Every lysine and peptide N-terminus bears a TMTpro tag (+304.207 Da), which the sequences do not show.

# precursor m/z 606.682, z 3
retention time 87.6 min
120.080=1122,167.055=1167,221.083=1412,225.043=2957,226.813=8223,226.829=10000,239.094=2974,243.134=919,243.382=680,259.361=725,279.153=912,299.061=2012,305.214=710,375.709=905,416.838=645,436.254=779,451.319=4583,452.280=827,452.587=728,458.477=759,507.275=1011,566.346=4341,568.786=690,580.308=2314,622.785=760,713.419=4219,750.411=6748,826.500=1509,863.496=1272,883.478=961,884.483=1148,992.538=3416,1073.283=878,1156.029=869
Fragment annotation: 451.32 y1, 566.35 y2, 713.42 y3, 826.50 y4, 436.25 b1, 580.31 b3, 750.41 b5, 863.50 b6, 992.54 b7, 243.13 internal LE, 120.08 imm F, 305.21 intact tag
Sequence: MGSIGLEIFDK - 0.99
Mods: only the fixed ones | Chemical formula: C70[13C]14H138N14[15N]4O23S | Calculated mass: 1817.0254 Da | Matched intensity: 44% | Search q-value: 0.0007 | Protein match: Flagellar M-ring protein (fliF, Q6MHY0) | Residues: 108-118 | Species: Bdellovibrio bacteriovorus | Neutral mass: 1817.024 Da | Order not fixed by the main ion series: G2-S3, I4-G5

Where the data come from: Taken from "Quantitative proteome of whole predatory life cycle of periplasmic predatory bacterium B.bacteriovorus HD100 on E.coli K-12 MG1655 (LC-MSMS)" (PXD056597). The sample was obtained from Bdellovibrio bacteriovorus HD100. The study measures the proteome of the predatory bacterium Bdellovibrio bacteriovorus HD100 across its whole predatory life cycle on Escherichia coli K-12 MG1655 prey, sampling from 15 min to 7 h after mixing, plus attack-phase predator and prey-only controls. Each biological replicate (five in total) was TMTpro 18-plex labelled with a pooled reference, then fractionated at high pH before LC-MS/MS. Sample details: strain: HD100 and K-12 MG1655; material: cell pellet; genotype: wild type; medium: Ca/HEPES buffer. Digest: trypsin. The measurements were made on Orbitrap Fusion Lumos.